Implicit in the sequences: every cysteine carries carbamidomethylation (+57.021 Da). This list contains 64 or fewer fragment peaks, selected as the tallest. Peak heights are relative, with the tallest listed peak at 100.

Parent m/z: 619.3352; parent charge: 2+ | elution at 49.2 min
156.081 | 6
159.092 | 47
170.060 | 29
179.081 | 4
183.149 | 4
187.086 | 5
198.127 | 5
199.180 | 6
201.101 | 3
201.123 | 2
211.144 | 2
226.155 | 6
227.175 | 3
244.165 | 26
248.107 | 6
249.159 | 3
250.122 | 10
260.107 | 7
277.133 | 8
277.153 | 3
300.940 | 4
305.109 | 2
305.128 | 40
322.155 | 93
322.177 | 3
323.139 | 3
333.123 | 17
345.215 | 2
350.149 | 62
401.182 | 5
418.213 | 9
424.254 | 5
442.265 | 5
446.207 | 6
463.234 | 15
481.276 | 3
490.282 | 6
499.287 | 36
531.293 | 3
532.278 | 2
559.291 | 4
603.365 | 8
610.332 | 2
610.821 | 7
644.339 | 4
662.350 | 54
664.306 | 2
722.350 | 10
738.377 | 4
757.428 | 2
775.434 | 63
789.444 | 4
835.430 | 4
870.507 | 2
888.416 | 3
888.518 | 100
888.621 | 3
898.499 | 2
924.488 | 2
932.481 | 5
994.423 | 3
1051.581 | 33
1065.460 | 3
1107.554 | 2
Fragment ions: y2 +PK (244.165); y3 +T (345.215); y4 +P (442.265); y5 +G (499.287); y6 +Y (662.350); y7 +I (775.434); y8 +I (888.518); y9 +Y (1051.581); b2 +WY (350.149); b3 +I (463.234); y2-H2O (226.155); y4-H2O (424.254); y5-H2O (481.276); y6-H2O (644.339); y7-H2O (757.428); y8-H2O (870.507); a2 (322.155); p-H2O 2+ (610.332); p-NH3 2+ (610.821); internal II-CO (199.180); internal II (227.175); internal YI-CO (249.159); internal YI (277.153); W immonium (159.092)
Plausible peptides:
1. WYIIYGPTPK (prob. 99%)
Modified residues: none
Theoretical neutral mass: 1236.6543 Da
Share of listed intensity explained: 70%
Bonds covered: 8 of 9

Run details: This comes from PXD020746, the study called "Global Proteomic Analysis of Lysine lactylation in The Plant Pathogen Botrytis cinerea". The sample: organism: Botrytis cinerea; strain: B05.10; material: mycelium; genotype: wild type; medium: YEPD; extract: anti-lactyllysine enriched tryptic peptides. Digestion enzyme: trypsin. These are HCD spectra acquired on Q Exactive HF.